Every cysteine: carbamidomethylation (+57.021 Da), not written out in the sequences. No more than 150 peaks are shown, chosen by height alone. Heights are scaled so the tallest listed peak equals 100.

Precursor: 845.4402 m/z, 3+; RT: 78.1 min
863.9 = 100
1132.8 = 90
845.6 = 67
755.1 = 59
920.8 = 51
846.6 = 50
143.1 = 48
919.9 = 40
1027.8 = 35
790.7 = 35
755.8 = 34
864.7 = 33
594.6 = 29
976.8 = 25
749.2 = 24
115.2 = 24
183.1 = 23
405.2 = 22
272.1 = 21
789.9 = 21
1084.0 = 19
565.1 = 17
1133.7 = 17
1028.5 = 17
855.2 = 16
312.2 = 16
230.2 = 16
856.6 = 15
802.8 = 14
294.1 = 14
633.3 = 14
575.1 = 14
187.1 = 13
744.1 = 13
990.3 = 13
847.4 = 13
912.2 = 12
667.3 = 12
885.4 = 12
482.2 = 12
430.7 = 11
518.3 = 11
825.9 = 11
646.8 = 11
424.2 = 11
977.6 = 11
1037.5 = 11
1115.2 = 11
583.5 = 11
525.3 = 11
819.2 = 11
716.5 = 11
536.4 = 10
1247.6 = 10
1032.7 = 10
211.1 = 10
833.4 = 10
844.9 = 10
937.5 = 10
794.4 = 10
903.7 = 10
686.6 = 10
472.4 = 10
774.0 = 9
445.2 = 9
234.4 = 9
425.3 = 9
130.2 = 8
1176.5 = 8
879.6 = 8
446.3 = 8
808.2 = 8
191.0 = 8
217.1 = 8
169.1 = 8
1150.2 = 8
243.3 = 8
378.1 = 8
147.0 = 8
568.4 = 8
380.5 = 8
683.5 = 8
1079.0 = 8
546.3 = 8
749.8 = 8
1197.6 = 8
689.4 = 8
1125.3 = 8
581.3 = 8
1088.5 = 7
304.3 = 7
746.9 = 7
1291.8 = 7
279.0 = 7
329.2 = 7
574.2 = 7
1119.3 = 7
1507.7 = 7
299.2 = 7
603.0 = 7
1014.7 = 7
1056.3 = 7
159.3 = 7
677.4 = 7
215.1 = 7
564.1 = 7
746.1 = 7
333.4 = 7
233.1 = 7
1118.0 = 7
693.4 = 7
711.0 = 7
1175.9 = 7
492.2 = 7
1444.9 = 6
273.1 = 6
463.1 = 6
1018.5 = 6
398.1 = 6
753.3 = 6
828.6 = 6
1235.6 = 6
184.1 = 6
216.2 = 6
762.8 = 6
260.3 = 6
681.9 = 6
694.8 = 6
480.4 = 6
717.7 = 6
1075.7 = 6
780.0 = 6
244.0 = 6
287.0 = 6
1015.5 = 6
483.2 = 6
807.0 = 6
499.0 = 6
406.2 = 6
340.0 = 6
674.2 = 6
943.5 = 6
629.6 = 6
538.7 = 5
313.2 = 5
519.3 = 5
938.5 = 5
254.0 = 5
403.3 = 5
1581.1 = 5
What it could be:
1. AAEPLTILFASESGNSEKLAGDVSK (confidence 0.99)
Theoretical neutral mass: 2533.2912 Da | Precursor mass error: +3.0 ppm | Bonds covered: 14 of 24 | Observed mass: 2533.299 Da | Order not fixed by the main ion series: G14-K18, L19-S24
Interpreted peaks: 147.0 -> y1 +K, 689.4 -> y7, 603.0 -> y12²⁺, 1291.8 -> y13 +S, 646.8 -> y13²⁺, 711.0 -> y14²⁺ +E, 1507.7 -> y15 +S, 789.9 -> y16²⁺ +A, 863.9 -> y17²⁺ +F, 919.9 -> y18²⁺ +L, 976.8 -> y19²⁺ +I, 1084.0 -> y21²⁺ +LT, 143.1 -> b2 +AA, 272.1 -> b3 +E, 482.2 -> b5 +PL, 583.5 -> b6 +T, 1027.8 -> b10, 217.1 -> y2-NH3, 115.2 -> a2

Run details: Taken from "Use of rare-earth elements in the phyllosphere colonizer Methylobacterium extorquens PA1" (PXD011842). Organism: Methylorubrum extorquens PA1. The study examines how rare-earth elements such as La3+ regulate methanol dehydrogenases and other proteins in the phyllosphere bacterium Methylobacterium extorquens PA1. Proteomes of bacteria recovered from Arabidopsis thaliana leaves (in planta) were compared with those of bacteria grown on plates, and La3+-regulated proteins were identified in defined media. The sample: strain: PA1; material: bacterial cells. Digestion: trypsin. For these measurements the instrument was Orbitrap Fusion and fragmentation was done by HCD. Fragments were measured at unit resolution, so match them within 0.5 m/z.